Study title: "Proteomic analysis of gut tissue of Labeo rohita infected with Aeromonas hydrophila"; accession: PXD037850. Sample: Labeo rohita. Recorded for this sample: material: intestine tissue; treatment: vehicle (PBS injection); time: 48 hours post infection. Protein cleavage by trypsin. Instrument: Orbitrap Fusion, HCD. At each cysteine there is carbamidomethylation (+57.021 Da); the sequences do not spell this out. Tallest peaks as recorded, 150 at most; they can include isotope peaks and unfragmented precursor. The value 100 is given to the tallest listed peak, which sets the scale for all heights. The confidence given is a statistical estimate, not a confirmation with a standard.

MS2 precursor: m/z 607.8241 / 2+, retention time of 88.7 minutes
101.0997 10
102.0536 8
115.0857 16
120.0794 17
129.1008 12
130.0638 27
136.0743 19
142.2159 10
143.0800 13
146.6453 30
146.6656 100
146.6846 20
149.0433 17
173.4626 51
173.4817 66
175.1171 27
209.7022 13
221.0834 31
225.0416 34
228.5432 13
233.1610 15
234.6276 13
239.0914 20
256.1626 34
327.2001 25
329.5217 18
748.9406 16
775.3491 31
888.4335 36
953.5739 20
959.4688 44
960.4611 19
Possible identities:
- (carb)-VIALEQEVDR [0.80]
- none of these [0.20]
Precursor neutral mass: 1213.634 Da
Peak identities:
m/z 175.1171: y1
m/z 775.3491: y6
m/z 888.4335: y7
m/z 959.4688: y8
m/z 143.0800: b1
m/z 256.1626: b2
m/z 327.2001: b3
m/z 115.0857: a1
m/z 102.0536: Imm-E